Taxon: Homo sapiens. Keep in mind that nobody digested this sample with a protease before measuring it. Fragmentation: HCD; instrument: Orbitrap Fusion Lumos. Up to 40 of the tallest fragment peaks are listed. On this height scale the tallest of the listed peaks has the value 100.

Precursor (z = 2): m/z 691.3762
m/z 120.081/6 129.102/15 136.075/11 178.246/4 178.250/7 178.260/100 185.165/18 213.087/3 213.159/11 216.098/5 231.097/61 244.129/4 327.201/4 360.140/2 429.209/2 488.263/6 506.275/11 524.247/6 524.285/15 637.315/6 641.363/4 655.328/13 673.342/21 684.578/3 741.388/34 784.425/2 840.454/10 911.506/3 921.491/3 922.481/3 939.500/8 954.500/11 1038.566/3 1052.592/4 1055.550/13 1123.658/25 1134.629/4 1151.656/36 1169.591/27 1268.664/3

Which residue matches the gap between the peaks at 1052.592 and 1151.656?
The spacing comes out at 99.064. That corresponds to valine (V), residue mass 99.068.

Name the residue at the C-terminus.
D = aspartate.

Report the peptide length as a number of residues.
13 amino acid residues.

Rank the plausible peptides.
IVNTNVPRASVPD
Assignment confidence: confident

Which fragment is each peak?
{"y2": 231.097, "y7": 741.388, "y8": 840.454, "y9": 954.500, "y10": 1055.550, "y11": 1169.591, "y12": 1268.664, "b2": 213.159, "b3": 327.201, "b6": 641.363, "b10": 1052.592, "b11": 1151.656, "y2-H2O": 213.087, "b5-H2O": 524.285, "b11-NH3": 1134.629, "a2": 185.165, "a11": 1123.658, "NT internal": 216.098, "VNTN internal": 429.209}